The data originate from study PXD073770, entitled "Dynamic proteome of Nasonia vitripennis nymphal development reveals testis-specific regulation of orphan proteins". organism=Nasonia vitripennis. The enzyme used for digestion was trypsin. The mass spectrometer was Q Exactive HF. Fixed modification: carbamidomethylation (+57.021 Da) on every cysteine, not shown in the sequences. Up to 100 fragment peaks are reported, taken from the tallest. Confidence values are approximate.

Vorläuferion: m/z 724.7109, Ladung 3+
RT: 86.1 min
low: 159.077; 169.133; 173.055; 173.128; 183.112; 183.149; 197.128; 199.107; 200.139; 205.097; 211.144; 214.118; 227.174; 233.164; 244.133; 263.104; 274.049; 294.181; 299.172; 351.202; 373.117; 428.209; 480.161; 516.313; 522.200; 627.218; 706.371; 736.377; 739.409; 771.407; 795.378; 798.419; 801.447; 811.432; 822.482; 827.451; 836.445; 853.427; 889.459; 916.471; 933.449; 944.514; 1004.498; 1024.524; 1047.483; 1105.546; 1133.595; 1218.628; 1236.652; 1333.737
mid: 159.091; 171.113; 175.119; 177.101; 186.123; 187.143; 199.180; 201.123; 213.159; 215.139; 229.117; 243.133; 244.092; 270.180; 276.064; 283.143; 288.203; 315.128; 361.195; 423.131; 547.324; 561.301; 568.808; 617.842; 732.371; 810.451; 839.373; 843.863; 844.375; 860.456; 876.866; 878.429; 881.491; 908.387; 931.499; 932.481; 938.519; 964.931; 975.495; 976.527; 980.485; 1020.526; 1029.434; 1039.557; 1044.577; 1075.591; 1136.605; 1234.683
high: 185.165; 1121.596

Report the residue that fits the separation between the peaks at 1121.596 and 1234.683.
The spacing of 113.087 matches leucine or isoleucine (L/I), whose residue mass is 113.084.

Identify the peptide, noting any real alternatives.
* VLGFCDFVLPSDKFPVGFK: 99%

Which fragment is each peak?
294.181 = y2, 351.202 = y3, 547.324 = y5, 822.482 = y7, 1121.596 = y10, 561.301 = y10++, 1234.683 = y11, 617.842 = y11++, 1333.737 = y12, 798.419 = y14++, 878.429 = y15++, 980.485 = y17++, 213.159 = b2, 270.180 = b3, 839.373 = b7, 1004.498 = b18-H2O++, 185.165 = a2, 423.131 = internal FCD, 522.200 = internal CDFV